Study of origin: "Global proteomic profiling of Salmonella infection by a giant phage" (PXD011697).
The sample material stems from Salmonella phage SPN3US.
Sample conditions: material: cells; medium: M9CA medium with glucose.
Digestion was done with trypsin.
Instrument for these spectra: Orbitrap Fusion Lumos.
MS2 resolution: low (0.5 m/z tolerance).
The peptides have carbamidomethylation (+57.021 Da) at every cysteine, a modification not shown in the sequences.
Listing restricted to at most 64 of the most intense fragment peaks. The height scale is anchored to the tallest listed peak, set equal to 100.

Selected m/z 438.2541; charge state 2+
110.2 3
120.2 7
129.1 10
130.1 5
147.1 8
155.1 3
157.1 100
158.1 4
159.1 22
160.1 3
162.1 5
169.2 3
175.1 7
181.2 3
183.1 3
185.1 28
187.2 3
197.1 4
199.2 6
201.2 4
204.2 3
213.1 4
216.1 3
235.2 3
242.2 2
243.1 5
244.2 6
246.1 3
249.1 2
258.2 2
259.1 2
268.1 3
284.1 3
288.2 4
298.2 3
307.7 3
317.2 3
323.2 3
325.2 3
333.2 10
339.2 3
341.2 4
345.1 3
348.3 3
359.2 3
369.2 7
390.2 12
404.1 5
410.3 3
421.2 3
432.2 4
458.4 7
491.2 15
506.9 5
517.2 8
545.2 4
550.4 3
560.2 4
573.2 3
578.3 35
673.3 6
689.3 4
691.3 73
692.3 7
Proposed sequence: AILSTGWK 99%
Elemental formula: C41H66N10O11
Precursor error: +2.7 ppm
Source protein: Uncharacterized protein (SPN3US_0184, G5DES7)
Position in protein: 26-33
Measured neutral mass: 874.494 Da
Order not fixed by the main ion series: A1-I2
Explained peaks: {"147.1": "y1", "333.2": "y2", "390.2": "y3", "491.2": "y4", "578.3": "y5", "691.3": "y6", "185.1": "b2", "298.2": "b3", "129.1": "y1-H2O", "673.3": "y6-H2O", "157.1": "a2", "159.1": "imm. W", "692.3": "y6 M+1"}